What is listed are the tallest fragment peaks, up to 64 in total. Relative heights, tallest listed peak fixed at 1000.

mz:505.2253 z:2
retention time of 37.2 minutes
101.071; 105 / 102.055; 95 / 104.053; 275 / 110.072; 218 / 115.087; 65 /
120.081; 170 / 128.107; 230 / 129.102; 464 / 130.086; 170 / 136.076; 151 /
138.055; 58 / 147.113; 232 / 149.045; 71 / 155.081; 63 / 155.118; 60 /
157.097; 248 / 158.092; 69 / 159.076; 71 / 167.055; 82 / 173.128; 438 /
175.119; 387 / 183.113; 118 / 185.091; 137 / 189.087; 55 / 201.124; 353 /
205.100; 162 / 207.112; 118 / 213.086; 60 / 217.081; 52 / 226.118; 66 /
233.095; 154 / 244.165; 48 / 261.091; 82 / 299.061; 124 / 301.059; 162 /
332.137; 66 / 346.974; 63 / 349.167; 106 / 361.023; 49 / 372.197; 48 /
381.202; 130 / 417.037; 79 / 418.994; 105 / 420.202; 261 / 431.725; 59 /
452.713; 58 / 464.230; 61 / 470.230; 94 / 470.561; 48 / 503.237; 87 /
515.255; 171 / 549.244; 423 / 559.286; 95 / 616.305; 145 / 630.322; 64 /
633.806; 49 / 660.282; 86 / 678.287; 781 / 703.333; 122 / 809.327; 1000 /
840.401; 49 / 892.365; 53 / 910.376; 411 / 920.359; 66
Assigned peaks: 175.119 (y1 +R), 349.167 (y2 +C(pam)), 420.202 (y3 +A), 549.244 (y4 +E), 678.287 (y5 +E), 809.327 (y6 +M), 910.376 (y7 +T), 201.124 (b2 +VT), 158.092 (y1-NH3), 332.137 (y2-NH3), 660.282 (y5-H2O), 892.365 (y7-H2O), 183.113 (b2-H2O), 173.128 (a2), 205.100 (int. TM-CO), 233.095 (int. TM), 261.091 (int. ME), 102.055 (imm. E), 104.053 (imm. M)
ID: VTMEEAC(pam)R [fairly high, 90%]
Error: -0.8 ppm
Bond coverage: 7 of 7
Protein's organism: Mus musculus
Stretches of unproven order: none

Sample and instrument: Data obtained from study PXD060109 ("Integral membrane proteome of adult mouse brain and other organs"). The sample derives from Mus musculus. Sample conditions: genotype: wild type; material: intestine; extract: integral membrane fraction (carbonate-extracted); time: adult. enzyme=trypsin.